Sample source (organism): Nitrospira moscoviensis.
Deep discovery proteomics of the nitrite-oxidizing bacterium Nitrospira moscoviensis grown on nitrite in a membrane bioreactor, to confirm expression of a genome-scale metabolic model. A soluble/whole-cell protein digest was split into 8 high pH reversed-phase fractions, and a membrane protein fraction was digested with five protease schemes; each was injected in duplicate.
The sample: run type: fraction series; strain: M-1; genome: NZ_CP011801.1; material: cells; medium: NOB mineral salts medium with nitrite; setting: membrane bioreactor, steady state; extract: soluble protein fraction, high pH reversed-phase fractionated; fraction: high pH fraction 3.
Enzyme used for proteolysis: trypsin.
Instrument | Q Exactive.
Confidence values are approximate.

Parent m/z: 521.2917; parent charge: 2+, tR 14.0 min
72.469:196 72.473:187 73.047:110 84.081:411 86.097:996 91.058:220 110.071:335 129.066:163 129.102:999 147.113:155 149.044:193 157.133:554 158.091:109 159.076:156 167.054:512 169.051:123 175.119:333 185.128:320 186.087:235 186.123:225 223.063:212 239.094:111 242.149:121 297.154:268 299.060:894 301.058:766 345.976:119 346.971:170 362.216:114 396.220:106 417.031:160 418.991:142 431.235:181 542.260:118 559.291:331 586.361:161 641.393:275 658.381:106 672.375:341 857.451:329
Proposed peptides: {"LAGQIQQQR": "99%"}
Modifications: none; Monoisotopic mass: 1040.5727 Da; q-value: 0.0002; Protein: Acriflavin resistance protein acrB (acrB, A0A0K2G7X4); Location: 865-873; Taxon: Nitrospira moscoviensis; Measured neutral mass: 1040.569 Da
What each peak is:
m/z 86.097: imm(L/I)
m/z 157.133: a2
m/z 158.091: y1-NH3
m/z 175.119: y1
m/z 185.128: b2
m/z 242.149: b3
m/z 431.235: y3
m/z 542.260: y4-NH3
m/z 559.291: y4
m/z 672.375: y5
m/z 857.451: y7